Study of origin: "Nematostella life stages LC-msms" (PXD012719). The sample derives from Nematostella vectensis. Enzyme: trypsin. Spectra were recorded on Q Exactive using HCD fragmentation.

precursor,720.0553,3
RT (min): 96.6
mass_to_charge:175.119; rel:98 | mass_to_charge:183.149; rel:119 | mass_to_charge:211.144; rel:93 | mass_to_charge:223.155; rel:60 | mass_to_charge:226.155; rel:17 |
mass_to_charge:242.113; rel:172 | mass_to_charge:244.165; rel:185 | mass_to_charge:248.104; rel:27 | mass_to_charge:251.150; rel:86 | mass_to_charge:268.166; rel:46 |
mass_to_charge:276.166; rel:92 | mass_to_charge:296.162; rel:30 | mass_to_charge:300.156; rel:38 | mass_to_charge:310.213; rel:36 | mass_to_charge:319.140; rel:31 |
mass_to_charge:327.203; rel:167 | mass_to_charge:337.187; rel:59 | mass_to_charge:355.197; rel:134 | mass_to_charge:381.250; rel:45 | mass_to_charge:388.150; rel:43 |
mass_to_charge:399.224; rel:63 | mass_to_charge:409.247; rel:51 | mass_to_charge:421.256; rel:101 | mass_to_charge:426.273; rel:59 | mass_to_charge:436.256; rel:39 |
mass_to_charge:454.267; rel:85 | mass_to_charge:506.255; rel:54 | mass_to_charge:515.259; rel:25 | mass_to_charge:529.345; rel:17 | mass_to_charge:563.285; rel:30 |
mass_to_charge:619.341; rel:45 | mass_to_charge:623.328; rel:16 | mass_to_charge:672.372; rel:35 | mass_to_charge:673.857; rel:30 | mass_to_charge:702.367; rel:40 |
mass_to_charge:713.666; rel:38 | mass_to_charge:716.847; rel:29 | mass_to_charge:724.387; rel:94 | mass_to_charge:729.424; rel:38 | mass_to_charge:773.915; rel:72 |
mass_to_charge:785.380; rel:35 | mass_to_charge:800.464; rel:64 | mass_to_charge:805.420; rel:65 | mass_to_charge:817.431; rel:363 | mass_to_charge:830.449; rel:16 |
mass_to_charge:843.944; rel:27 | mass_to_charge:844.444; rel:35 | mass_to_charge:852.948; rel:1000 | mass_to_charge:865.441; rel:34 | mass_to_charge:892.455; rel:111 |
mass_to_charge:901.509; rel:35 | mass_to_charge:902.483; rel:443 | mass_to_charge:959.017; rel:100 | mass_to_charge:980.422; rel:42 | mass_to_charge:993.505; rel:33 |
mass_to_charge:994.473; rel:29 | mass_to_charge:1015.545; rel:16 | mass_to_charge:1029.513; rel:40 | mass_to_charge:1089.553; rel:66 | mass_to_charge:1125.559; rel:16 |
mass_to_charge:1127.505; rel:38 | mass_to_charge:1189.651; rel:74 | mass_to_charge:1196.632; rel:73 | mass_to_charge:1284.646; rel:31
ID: SGPLVASVTTRPEVVEDFVR
Match confidence: very strong
Other contenders: none
Calculated mass: 2157.1430 Da
Share of listed intensity explained: 66%
Bond coverage: 11 of 19
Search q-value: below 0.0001
Source protein: Sperm-associated antigen 16 protein (NEMVEDRAFT_v1g192584, A7SR29)
Location: 62-81
Measured neutral mass: 2157.144 Da
Order taken from the database: S1-P3, P12-D17, F18-V19
Matched peaks:
m/z 175.119: y1
m/z 183.149: internal-PL-28
m/z 211.144: internal-PL
m/z 242.113: b3
m/z 268.166: internal-GPL
m/z 310.213: internal-PLV
m/z 327.203: a4
m/z 337.187: b4-18
m/z 355.197: b4
m/z 381.250: internal-PLVA
m/z 421.256: y3
m/z 426.273: a5
m/z 436.256: b5-18
m/z 454.267: b5
m/z 623.328: y10^2
m/z 673.857: y11^2
m/z 724.387: y12^2
m/z 773.915: y13^2
m/z 817.431: y14^2
m/z 843.944: y15-18^2
m/z 844.444: y15-18^2 isotope
m/z 852.948: y15^2
m/z 902.483: y16^2
m/z 959.017: y17^2
m/z 1089.553: y9